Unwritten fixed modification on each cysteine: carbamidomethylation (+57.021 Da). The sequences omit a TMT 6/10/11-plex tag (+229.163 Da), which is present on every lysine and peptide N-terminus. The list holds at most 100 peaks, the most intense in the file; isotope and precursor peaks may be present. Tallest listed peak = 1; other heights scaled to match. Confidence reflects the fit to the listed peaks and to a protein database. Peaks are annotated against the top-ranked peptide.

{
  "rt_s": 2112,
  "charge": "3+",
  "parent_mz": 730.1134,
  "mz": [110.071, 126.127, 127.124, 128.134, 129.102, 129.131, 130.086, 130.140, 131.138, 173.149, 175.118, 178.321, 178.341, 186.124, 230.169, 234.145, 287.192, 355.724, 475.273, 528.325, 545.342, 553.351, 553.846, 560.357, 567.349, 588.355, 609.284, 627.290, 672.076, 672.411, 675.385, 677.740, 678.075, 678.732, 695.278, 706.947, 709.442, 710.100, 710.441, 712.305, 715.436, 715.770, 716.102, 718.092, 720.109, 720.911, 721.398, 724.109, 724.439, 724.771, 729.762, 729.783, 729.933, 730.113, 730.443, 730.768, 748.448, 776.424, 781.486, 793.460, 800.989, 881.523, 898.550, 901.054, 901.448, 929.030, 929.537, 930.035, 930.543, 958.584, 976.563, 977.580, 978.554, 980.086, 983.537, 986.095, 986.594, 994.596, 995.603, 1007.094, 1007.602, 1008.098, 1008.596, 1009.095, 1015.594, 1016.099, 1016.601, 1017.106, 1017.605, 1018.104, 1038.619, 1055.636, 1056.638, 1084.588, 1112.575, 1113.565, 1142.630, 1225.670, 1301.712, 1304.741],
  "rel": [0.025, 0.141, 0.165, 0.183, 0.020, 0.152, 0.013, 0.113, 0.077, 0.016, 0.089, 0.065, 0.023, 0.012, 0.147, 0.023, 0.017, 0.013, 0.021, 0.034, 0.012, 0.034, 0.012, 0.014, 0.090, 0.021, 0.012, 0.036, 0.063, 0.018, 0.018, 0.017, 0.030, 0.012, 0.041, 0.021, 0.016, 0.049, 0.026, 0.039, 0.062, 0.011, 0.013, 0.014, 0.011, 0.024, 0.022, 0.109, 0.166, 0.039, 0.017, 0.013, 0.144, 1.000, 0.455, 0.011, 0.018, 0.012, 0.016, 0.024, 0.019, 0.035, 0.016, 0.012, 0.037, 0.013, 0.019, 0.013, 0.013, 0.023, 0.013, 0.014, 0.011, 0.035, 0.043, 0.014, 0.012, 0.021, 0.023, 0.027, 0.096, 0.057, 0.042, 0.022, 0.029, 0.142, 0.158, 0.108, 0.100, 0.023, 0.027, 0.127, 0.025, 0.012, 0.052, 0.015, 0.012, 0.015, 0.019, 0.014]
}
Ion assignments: 175.118 = y1+; 748.448 = y4+; 958.584 = y6+; 1055.636 = y7+; 528.325 = y7++; 706.947 = y8++; 800.989 = y10++; 901.054 = y12++; 287.192 = b1+; 475.273 = b3+; 588.355 = b4+; 675.385 = b5+; 776.424 = b6+; 567.349 = b7++; 1007.602 = b13++; 730.443 = y4-H2O+; 1038.619 = y7-NH3+; 560.357 = a4+; 724.109 = p-H2O+++; 724.439 = p-NH3+++; 730.113 = p+++; 881.523 = internal PPLTKD; 230.169 = intact tag; 126.127 = tag reporter; 127.124 = tag reporter; 128.134 = tag reporter; 129.131 = tag reporter; 130.140 = tag reporter; 131.138 = tag reporter; 724.771 = p-NH3+++ isotope; 1008.098 = b13++ isotope; 1008.596 = b13++ 2nd isotope; 1009.095 = b13++ 3rd isotope; 1056.638 = y7+ isotope
What it could be:
#1 GTSISTKPPLTKDR (0.99)
Elemental formula: C88[13C]12H173N22[15N]3O28
Monoisotopic mass: 2187.3196 Da
Precursor error: -0.5 ppm
Share of listed intensity explained: 64%
Bonds covered: 10 of 13
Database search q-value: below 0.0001
Protein match: Replication factor C subunit 4 (RFC4, P35249)
Position in protein: 7-20
Species: Homo sapiens
Residues whose order the peaks leave open: P9-L10, T11-D13

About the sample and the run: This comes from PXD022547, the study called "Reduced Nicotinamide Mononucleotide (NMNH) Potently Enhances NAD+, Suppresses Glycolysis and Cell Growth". Sample species: Homo sapiens. Recorded for this sample: material: cultured cells. The sample was digested using trypsin. Mass spectrometer: Orbitrap Fusion Lumos. Fragmentation method: HCD.